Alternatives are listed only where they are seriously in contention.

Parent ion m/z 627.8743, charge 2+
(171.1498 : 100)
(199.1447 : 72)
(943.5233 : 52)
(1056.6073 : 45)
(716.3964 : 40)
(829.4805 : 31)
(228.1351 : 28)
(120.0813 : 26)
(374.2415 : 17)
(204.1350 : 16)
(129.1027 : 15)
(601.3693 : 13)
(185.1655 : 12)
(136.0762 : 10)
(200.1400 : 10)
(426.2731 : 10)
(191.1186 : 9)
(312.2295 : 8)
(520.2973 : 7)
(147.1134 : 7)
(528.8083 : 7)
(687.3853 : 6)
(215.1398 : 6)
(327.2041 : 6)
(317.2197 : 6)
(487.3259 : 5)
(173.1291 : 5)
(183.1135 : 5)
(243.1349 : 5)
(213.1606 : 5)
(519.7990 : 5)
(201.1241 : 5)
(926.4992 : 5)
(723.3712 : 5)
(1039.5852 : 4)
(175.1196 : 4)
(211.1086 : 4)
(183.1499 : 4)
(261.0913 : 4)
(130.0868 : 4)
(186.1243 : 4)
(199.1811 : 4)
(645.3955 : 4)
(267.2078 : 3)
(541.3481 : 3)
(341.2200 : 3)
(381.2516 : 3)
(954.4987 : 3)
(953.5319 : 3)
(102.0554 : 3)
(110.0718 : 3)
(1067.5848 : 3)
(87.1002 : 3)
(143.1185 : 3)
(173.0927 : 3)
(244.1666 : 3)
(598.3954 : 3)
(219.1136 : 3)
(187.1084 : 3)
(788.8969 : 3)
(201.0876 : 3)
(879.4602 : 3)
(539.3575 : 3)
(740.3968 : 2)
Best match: VVINIDNLGLGK, almost certain
Modifications: none; Theoretical neutral mass: 1253.7343 Da; Explained intensity: 77%; Bond coverage: 10 of 11; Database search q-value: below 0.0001; Stretches of unproven order: none
Assignments: y1-H2O 129.1027; y1-NH3 130.0868; y1 147.1134; a2 171.1498; internal VI-CO 185.1655; y2-H2O 186.1243; y2-NH3 187.1084; b2 199.1447; internal IN-CO 200.1400; y2 204.1350; internal VI 213.1606; internal IN 228.1351; b3 312.2295; y3 317.2197; internal VIN 327.2041; internal INI 341.2200; y4 374.2415; b4 426.2731; y5 487.3259; y10-H2O++ 519.7990; y10-NH3++ 520.2973; y10++ 528.8083; b5 539.3575; y6 601.3693; y7 716.3964; y8 829.4805; y9-NH3 926.4992; y9 943.5233; y10-NH3 1039.5852; y10 1056.6073

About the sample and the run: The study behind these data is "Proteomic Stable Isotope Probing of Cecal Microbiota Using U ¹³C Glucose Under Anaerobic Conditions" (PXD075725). Enzyme: trypsin. Peptides were fragmented with HCD and the spectra were recorded on Orbitrap Fusion Lumos.